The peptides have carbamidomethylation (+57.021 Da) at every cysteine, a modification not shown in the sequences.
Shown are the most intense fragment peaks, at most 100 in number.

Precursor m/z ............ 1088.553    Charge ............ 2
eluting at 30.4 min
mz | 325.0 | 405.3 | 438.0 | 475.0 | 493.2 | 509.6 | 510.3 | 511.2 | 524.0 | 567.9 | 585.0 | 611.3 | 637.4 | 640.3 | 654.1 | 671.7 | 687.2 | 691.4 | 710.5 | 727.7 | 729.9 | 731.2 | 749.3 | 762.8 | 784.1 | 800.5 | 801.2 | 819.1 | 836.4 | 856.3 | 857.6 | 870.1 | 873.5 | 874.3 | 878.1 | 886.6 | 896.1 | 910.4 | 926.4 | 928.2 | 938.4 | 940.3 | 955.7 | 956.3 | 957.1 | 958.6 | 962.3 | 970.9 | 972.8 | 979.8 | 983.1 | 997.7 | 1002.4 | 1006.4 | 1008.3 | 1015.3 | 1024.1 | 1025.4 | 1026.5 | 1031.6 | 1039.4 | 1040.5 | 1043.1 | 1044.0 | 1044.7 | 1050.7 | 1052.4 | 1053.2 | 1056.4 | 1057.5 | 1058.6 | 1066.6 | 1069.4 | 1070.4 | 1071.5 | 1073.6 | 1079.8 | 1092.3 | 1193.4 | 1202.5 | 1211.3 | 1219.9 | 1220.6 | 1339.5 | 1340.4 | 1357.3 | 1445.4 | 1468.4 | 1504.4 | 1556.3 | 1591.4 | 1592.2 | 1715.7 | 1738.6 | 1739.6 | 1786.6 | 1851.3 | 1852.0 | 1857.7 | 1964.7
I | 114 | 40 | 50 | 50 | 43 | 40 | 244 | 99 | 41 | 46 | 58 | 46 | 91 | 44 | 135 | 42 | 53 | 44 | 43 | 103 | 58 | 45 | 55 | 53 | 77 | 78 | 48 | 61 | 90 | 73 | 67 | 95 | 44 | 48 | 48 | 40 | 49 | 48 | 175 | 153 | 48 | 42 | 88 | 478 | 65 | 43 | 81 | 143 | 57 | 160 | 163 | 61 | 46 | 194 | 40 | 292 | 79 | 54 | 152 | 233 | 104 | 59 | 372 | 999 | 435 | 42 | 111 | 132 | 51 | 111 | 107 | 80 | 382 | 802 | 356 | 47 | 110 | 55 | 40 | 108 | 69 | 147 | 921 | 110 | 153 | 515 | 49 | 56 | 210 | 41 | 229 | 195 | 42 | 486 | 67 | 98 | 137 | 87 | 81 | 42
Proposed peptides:
1. NPIIFSFHPSAEKCSAATAK (prob. 0.99)
Modified residues: only the fixed ones
Intensity explained: 43%
Backbone bonds with an ion: 17 of 19
Species: Trichococcus patagoniensis
Precursor neutral mass: 2175.091 Da
Residues whose order the peaks leave open: S10-A11, C14-S15
Ion assignments:
| m/z | ion |
|---|---|
| 325.0 | b3 |
| 438.0 | b4 |
| 585.0 | b5 |
| 654.1 | b6-18 |
| 801.2 | b7-18 |
| 836.4 | y8 |
| 870.1 | y16^2 |
| 926.4 | y17^2 |
| 928.2 | a8 |
| 938.4 | b8-18 |
| 956.3 | b8 |
| 957.1 | b8+i |
| 979.8 | b18^2 |
| 983.1 | y18^2 |
| 1015.3 | b19^2 |
| 1025.4 | a9 |
| 1031.6 | y19^2 |
| 1053.2 | b9 |
| 1193.4 | b11-18 |
| 1202.5 | y12-18 |
| 1211.3 | b11 |
| 1220.6 | y12 |
| 1339.5 | y13-18 |
| 1340.4 | b12 |
| 1357.3 | y13 |
| 1468.4 | b13 |
| 1504.4 | y14 |
| 1591.4 | y15 |
| 1715.7 | b15 |
| 1738.6 | y16 |
| 1739.6 | y16+i |
| 1786.6 | b16 |
| 1852.0 | y17 |
| 1857.7 | b17 |
| 1964.7 | y18 |

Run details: The sample material stems from Trichococcus patagoniensis. The study examines cold adaptation in the psychrotolerant bacterium Trichococcus patagoniensis, which grows best at 30 °C but can grow below 0 °C and produces exopolysaccharide in the cold. Proteomes of cells grown at 0 °C and 30 °C were compared in quadruplicate cultures. Each sample was split into 4 gel slices, and the exopolysaccharide was characterised. Digested with trypsin. These are CID spectra acquired on LTQ Orbitrap. Fragment tolerance: 0.5 m/z.